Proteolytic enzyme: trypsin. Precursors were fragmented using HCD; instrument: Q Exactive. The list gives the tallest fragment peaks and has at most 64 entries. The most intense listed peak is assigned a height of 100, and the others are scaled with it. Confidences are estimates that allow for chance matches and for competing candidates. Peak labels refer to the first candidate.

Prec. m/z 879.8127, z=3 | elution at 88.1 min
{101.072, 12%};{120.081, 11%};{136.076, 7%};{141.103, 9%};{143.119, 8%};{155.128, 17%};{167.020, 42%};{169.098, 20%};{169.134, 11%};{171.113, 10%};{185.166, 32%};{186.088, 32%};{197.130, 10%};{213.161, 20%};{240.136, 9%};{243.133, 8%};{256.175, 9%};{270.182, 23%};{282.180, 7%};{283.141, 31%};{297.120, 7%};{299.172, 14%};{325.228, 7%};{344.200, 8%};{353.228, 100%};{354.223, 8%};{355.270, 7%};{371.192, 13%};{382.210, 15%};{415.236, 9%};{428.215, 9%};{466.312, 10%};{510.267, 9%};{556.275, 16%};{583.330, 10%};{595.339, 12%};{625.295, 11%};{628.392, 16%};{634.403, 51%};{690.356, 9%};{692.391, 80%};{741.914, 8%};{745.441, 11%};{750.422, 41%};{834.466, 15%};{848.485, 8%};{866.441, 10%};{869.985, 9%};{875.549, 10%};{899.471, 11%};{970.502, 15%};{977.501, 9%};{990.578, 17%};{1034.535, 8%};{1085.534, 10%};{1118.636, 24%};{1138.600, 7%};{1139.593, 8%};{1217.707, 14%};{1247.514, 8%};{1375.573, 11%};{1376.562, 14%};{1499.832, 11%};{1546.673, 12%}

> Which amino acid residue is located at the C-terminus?
K = lysine.

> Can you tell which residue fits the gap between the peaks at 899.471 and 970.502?
Gap: 71.031 | Match: alanine (A) | Residue mass: 71.037

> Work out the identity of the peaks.
155.128: y1 +K(+8.01); 256.175: y2 +T; 353.228: y3 +P; 466.312: y4 +L; 634.403: y6 +PA; 875.549: y8 +IQ; 990.578: y9 +D; 1118.636: y10 +Q; 1217.707: y11 +V; 1499.832: y14 +PGQ; 750.422: y14++; 834.466: y16++ +PA; 869.985: y17++ +A; 186.088: b2 +GQ; 299.172: b3 +L; 428.215: b4 +E; 556.275: b5 +Q; 899.471: b8 +PVF; 970.502: b9 +A; 1138.600: b11 +PA; 745.441: y7-NH3; 741.914: y14-NH3++; 141.103: internal AP-CO; 169.098: internal AP; 169.134: internal PV-CO; 197.130: internal PV; 240.136: internal APA; 243.133: internal LE; 282.180: internal PAL; 283.141: internal PGQ; 344.200: internal PVF; 371.192: internal QLE; 382.210: internal PGQV; 415.236: internal PVFA; 510.267: internal PGQVQ; 583.330: internal PVFAPA; 625.295: internal PGQVQD; 101.072: immonium Q; 120.081: immonium F; 1139.593: b11 iso1

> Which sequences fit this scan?
GQLEQPVFAPAPGQVQDIQPALPTK(+8.01), 99%

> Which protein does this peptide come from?
Involucrin (IVL, P07476), residues 538 to 562.

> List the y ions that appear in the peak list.
y1, y2, y3, y4, y6, y8, y9, y10, y11, y14, y16 and y17.

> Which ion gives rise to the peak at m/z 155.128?
At m/z 155.128 the ion is y1, which denotes the last residue (K), charge 1+.

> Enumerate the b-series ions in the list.
b2, b3, b4, b5, b8, b9 and b11.